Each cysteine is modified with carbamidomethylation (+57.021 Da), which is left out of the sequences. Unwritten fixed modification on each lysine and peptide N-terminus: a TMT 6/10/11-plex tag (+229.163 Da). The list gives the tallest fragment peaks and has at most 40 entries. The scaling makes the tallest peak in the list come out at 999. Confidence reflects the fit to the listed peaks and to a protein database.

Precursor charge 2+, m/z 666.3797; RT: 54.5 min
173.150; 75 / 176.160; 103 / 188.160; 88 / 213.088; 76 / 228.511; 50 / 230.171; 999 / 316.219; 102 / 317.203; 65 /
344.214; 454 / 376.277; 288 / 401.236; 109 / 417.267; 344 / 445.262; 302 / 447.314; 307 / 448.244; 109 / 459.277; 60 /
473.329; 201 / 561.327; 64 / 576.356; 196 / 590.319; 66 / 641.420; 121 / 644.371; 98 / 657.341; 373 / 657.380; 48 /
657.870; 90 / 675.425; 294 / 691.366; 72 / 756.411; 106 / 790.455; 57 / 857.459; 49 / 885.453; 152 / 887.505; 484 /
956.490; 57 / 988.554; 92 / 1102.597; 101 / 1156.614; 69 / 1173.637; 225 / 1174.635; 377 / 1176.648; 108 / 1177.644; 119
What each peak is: 376.277 [y1 +K]; 447.314 [y2 +A]; 576.356 [y3 +E]; 675.425 [y4 +V]; 790.455 [y5 +D]; 887.505 [y6 +P]; 988.554 [y7 +T]; 344.214 [b1 +N]; 445.262 [b2 +T]; 657.341 [b4 +PD]; 756.411 [b5 +V]; 885.453 [b6 +E]; 956.490 [b7 +A]; 316.219 [a1]; 417.267 [a2]; 857.459 [a6]; 657.380 [precursor-18(2+)]; 657.870 [precursor-17(2+)]; 213.088 [PD internal]; 230.171 [tag ion]
Peptide matches:
#1 NTPDVEAK [0.99]
PTMs: only the fixed ones
Elemental formula: C52[13C]8H100N12[15N]2O19
Error: -3.7 ppm
Share of listed intensity explained: 68%
Bonds covered: 7 of 7
Protein: Protease B inhibitor 2 (PBI2, P0CT04)
Precursor neutral mass: 1330.745 Da
Order not fixed by the main ion series: none

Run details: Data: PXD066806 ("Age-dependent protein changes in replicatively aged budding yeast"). Sampled organism(s): Saccharomyces cerevisiae. Experimental condition: strain: BY4743 (diploid); material: isolated nuclei. Enzymatic digestion was performed using trypsin. The peptides were measured on Q Exactive.